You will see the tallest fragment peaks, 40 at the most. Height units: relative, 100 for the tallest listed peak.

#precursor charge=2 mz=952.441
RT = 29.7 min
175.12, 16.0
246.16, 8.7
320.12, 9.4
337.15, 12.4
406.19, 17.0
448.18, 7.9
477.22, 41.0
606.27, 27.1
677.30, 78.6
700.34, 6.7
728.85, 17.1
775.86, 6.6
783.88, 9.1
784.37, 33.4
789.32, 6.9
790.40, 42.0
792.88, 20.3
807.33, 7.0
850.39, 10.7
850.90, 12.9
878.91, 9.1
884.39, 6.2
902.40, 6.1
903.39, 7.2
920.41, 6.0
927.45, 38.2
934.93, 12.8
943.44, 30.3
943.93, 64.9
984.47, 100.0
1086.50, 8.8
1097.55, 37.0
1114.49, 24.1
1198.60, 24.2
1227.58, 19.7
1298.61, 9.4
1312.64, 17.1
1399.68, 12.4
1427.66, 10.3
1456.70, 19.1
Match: FGDQGSNTLGHIAEAC(cam)AR (0.99)
Calculated mass: 1902.8643 Da
Bond coverage: 17 of 17
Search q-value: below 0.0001
Taxon: Photorhabdus laumondii
Order not fixed by the main ion series: none
Explained peaks: y9 at 984.47, y6 at 677.30, precursor-NH3²⁺ at 943.93, y7 at 790.40, y4 at 477.22, y8 at 927.45, y10 at 1097.55, y15-NH3²⁺ at 784.37, precursor-H2O²⁺ at 943.44, y5 at 606.27, y11 at 1198.60, b11 at 1114.49, y15²⁺ at 792.88, b12 at 1227.58, y14 at 1456.70, y14²⁺ at 728.85, y12 at 1312.64, y3 at 406.19, y1 at 175.12, y16²⁺ 13C at 850.90, y13 at 1399.68, y16²⁺ at 850.39, b14 at 1427.66, b13 at 1298.61, b3 at 320.12, y17²⁺ at 878.91, y15-H2O²⁺ at 783.88, a11 at 1086.50, y2 at 246.16, b4 at 448.18, b9-NH3 at 903.39, b8 at 807.33, b8-H2O at 789.32, y13²⁺ at 700.34, b9-H2O at 902.40, b9 at 920.41

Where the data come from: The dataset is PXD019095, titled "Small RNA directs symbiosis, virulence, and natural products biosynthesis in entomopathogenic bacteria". Species sampled: Photorhabdus laumondii. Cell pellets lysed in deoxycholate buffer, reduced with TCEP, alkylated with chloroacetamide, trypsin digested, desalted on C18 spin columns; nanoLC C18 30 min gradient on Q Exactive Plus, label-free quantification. The sample was digested using trypsin.